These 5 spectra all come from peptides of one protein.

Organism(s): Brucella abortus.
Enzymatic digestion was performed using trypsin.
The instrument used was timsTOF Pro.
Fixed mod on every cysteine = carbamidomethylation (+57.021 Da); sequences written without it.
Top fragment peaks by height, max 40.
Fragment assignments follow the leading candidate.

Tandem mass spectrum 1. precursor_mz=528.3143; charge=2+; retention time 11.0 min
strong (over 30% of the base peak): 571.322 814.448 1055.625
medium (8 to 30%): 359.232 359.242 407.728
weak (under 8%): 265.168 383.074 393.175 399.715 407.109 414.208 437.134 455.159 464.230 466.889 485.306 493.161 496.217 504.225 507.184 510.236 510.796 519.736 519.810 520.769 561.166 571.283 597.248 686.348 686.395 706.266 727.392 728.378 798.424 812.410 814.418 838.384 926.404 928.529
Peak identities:
- y3, 359.242
- y5, 571.322
- y6, 686.348
- y7, 814.448
- y7^2, 407.728
- b4, 485.306
- prec-NH3^2, 519.810
- prec, 1055.625
Leading candidate: KIKDPDLAR
Estimated confidence: very strong

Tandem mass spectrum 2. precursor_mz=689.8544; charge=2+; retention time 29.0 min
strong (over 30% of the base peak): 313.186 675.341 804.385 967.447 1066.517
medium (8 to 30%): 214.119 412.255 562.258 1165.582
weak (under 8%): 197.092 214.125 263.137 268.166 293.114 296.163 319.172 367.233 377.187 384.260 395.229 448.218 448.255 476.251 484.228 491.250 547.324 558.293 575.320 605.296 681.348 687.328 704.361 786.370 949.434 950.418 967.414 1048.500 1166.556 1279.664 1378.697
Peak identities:
- y3, 319.172
- y4, 448.218
- y5, 562.258
- y6, 675.341
- y7, 804.385
- y8, 967.447
- y8^2, 484.228
- y9, 1066.517
- y10, 1165.582
- b2, 214.119
- b3, 313.186
- b4, 412.255
- b5, 575.320
- b6, 704.361
- y7-H2O, 786.370
- y8-H2O, 949.434
- y8-NH3, 950.418
- y9-H2O, 1048.500
- b2-NH3, 197.092
- b3-NH3, 296.163
- b4-NH3, 395.229
- b5-NH3, 558.293
- b6-NH3, 687.328
- a4, 384.260
- a5, 547.324
- prec, 1378.697
- internal VY, 263.137
- internal YE, 293.114
- internal NVVY, 476.251
- internal VVYE, 491.250
Leading candidate: VNVVYEINEGSR
Estimated confidence: very strong

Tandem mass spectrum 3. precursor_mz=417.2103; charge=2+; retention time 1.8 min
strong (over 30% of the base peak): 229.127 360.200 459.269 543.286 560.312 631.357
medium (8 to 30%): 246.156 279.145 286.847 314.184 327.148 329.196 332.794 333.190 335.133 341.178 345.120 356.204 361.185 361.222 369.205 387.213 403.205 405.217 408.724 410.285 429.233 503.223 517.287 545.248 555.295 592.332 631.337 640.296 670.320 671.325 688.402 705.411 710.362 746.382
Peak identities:
- y2, 246.156
- y3, 360.200
- y4, 459.269
- y5, 560.312
- y6, 631.357
- y7, 746.382
- y2-NH3, 229.127
- y5-NH3, 543.286
Leading candidate: SDATVNAR
Estimated confidence: very strong

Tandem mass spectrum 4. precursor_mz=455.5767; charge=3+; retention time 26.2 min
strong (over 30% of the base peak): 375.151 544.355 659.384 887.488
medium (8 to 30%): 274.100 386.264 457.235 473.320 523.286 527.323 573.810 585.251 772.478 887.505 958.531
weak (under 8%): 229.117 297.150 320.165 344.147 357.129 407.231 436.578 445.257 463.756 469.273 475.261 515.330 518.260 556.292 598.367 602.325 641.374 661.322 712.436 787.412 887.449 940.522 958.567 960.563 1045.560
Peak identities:
- y4, 473.320
- y5, 544.355
- y6, 659.384
- y7, 772.478
- y8, 887.488
- y9, 958.531
- y10, 1045.560
- y10^2, 523.286
- y11^2, 573.810
- b3, 320.165
- y5-NH3, 527.323
- y6-H2O, 641.374
- y9-H2O, 940.522
- internal DI, 229.117
- internal DID, 344.147
- internal TSAD, 375.151
Leading candidate: AFTSADIDAAVKR
Estimated confidence: very strong

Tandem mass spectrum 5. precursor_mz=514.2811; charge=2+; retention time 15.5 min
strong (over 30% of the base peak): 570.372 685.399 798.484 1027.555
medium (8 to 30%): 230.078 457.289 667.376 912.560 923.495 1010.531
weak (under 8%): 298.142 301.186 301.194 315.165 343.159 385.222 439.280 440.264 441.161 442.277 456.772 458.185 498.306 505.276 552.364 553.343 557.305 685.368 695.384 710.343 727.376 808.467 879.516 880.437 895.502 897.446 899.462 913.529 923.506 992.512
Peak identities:
- y3, 301.186
- y4, 457.289
- y5, 570.372
- y6, 685.399
- y7, 798.484
- y8^2, 456.772
- b2, 230.078
- b3, 343.159
- b4, 458.185
- b6, 727.376
- y4-H2O, 439.280
- y4-NH3, 440.264
- y5-NH3, 553.343
- y6-H2O, 667.376
- y8-NH3, 895.502
- b4-NH3, 441.161
- b6-NH3, 710.343
- a3, 315.165
- prec-H2O^2, 505.276
- prec, 1027.555
- internal DIR, 385.222
- internal IDIR, 498.306
Leading candidate: DNIDIRPGK
Estimated confidence: very strong

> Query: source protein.
Outer membrane protein assembly factor BamA (bamA, Q57CY5).

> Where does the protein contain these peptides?
DNIDIRPGK (59-67), AFTSADIDAAVKR (68-80), KIKDPDLAR (119-127), SDATVNAR (159-166), VNVVYEINEGSR (175-186).

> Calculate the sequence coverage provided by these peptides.
Of 781 residues, they cover 51 (7%).